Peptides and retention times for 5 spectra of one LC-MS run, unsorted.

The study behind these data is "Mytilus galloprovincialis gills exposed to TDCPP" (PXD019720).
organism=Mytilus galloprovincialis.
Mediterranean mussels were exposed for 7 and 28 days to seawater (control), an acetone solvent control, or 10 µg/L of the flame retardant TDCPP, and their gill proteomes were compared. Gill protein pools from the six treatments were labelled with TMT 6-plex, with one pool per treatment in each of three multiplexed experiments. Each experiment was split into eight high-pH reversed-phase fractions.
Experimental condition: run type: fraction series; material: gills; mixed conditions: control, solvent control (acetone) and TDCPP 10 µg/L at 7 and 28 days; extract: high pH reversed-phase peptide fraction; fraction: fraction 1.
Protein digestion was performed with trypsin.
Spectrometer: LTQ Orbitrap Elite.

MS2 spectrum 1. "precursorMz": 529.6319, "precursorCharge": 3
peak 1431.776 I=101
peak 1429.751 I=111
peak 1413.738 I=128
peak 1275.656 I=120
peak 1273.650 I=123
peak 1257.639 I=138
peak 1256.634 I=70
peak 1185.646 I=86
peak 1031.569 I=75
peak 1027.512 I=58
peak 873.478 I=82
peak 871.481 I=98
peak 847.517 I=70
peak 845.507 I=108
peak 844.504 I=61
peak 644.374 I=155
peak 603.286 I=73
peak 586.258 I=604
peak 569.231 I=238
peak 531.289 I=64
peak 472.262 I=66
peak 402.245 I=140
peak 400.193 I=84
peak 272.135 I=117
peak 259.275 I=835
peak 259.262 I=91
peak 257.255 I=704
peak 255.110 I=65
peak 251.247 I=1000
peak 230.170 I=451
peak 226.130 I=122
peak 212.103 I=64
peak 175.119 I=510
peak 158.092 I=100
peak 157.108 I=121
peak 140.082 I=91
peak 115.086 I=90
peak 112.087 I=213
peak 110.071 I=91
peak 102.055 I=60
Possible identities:
1. RNEADK(+229.16)IELNR [very strong, 99%]
Assignments: 586.258 [b5], 175.119 [y1], 230.170 [whole tag], 569.231 [b5-17], 112.087 [imm(R-17)], 644.374 [y5], 402.245 [y3], 1413.738 [y10-17], 157.108 [y1-18], 272.135 [y2-17], 158.092 [y1-17], 1185.646 [b8], 400.193 [b3], 472.262 [b6^2], 531.289 [y4], 102.055 [imm(E)]
Recorded at 46.5 min

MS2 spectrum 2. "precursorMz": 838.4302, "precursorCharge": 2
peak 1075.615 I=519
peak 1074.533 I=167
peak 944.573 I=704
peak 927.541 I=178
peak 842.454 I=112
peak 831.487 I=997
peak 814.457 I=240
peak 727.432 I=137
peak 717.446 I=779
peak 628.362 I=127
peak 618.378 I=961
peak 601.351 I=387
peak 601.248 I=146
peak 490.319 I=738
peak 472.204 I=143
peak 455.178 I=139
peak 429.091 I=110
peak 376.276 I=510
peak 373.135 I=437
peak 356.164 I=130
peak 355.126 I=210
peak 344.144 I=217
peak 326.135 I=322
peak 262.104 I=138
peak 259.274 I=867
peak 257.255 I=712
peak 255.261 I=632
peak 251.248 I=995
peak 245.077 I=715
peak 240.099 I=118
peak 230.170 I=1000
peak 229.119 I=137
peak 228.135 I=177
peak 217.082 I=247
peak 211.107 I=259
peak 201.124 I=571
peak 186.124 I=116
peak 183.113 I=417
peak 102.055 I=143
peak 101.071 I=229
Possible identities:
1. EVDEQMLNVQNK(+229.16) [very strong, 99%]
Assignments: 230.170 [whole tag], 831.487 [y5], 618.378 [y3], 717.446 [y4], 490.319 [y2], 245.077 [int. DE], 944.573 [y6], 201.124 [a2], 1075.615 [y7], 376.276 [y1], 373.135 [int. DEQ], 601.351 [y3-17], 326.135 [b3-18], 211.107 [b2-18], 217.082 [int. DE-28], 814.457 [y5-17], 101.071 [imm(Q)], 344.144 [b3], 355.126 [int. DEQ-18], 927.541 [y6-17], 228.135 [int. LN], 601.248 [b5], 472.204 [int. VDEQ], 102.055 [a1], 455.178 [b4-18], 229.119 [b2]
Recorded at 100.7 min

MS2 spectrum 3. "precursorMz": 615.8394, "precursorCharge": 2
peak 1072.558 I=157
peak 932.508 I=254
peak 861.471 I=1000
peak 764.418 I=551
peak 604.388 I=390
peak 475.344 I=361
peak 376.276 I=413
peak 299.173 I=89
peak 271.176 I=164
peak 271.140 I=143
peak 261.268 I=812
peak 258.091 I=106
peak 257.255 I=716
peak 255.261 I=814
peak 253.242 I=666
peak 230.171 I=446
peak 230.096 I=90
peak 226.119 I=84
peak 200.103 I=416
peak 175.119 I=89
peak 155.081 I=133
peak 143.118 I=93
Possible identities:
1. AGAVAPC(+57.02)EVK(+229.16) [very strong, 99%]
Assignments: 861.471 [y5], 764.418 [y4], 230.171 [whole tag], 200.103 [b3], 376.276 [y1], 604.388 [y3], 475.344 [y2], 932.508 [y6], 271.176 [a4], 258.091 [int. PC(+57.02)], 230.096 [int. PC(+57.02)-28], 299.173 [b4]
Recorded at 56.6 min

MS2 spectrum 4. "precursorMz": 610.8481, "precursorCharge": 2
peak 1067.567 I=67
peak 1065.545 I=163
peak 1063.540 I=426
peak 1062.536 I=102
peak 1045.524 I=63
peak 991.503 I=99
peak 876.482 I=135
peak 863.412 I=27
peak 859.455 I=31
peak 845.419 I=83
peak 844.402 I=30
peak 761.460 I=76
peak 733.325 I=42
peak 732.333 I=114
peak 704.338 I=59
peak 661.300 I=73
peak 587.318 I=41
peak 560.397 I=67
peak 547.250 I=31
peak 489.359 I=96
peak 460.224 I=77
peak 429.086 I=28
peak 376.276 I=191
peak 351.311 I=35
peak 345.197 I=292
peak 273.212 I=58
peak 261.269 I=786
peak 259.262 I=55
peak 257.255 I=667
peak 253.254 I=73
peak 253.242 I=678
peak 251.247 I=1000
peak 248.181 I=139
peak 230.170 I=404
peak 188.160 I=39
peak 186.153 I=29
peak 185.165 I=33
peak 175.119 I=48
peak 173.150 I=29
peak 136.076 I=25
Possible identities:
1. (+229.16)-N(+0.98)DSNAIK(+229.16) [very strong, 99%]
Assignments: 230.170 [whole tag], 345.197 [b1], 376.276 [y1], 732.333 [b5], 489.359 [y2], 845.419 [b6], 460.224 [b2], 661.300 [b4], 560.397 [y3], 704.338 [a5], 547.250 [b3]
Recorded at 64.3 min

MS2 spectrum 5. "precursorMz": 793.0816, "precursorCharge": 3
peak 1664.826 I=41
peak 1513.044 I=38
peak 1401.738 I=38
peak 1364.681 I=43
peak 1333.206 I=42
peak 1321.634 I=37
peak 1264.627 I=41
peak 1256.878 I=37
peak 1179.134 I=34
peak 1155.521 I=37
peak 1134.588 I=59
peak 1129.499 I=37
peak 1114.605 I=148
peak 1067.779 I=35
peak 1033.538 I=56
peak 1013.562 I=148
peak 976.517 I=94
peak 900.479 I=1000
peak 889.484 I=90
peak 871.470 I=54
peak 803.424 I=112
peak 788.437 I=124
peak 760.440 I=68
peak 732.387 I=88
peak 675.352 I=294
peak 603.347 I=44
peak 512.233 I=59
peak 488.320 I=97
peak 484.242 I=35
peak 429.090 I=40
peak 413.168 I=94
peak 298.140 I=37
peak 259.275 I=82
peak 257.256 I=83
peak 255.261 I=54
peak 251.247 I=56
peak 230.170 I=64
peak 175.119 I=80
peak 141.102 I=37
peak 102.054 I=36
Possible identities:
1. SDK(+229.16)DLTSGTETLPAEDVITR [very strong, 99%]
Assignments: 900.479 [y8], 675.352 [b4], 1013.562 [y9], 1114.605 [y10], 788.437 [b5], 803.424 [y7], 488.320 [y4], 976.517 [b7], 413.168 [int. PAED], 889.484 [b6], 732.387 [y6], 175.119 [y1], 760.440 [a5], 230.170 [whole tag], 1134.588 [b9], 512.233 [int. PAEDV], 1033.538 [b8], 871.470 [b6-18], 603.347 [y5], 1364.681 [b11], 1401.738 [y13], 298.140 [int. PAE], 102.054 [imm(E)]
Recorded at 117.4 min